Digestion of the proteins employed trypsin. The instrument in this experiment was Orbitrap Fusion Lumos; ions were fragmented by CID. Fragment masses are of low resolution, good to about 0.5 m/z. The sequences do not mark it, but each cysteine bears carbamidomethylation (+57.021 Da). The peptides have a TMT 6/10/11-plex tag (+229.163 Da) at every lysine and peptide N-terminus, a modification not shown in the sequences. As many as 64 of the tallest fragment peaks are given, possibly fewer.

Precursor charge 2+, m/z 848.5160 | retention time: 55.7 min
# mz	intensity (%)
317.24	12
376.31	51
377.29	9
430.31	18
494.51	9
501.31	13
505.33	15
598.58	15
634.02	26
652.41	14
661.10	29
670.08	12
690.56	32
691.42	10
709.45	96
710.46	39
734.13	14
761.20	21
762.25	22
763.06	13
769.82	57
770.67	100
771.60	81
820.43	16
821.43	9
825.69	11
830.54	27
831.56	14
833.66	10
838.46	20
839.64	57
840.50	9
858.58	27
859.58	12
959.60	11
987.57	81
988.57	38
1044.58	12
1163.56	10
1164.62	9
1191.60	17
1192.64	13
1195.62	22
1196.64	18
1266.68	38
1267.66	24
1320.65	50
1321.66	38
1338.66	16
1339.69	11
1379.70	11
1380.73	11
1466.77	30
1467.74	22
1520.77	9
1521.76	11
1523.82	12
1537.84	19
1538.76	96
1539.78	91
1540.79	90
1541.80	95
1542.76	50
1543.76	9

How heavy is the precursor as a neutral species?
In daltons, 1695.017, from (m/z − 1.00728) × 2.

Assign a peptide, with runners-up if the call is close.
* SIAKEGFEK - almost certain

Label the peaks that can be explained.
b1	317.24
y1	376.31
y1 M+1	377.29
b2	430.31
b5++	494.51
b3	501.31
y2	505.33
y6++	598.58
y7++	634.02
y3	652.41
y8++	690.56
y4	709.45
y4 M+1	710.46
y5-H2O	820.43
a4	830.54
y5	838.46
prec-H2O++	839.64
b4	858.58
b4 M+1	859.58
a5	959.60
b5	987.57
b5 M+1	988.57
b6	1044.58
b7	1191.60
b7 M+1	1192.64
y6	1195.62
y6 M+1	1196.64
y7	1266.68
y7 M+1	1267.66
b8	1320.65
b8 M+1	1321.66
y8	1379.70
y8 M+1	1380.73

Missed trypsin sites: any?
The enzyme failed to cut after K4, giving a count of 1.

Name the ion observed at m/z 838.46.
The ion at m/z 838.46 is y5, corresponding to the last 5 residues (EGFEK), charge 1+.

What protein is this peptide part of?
60 kDa heat shock protein, mitochondrial (HSPD1, P10809, Homo sapiens), residues 122 to 130 (shared; other genes: 1).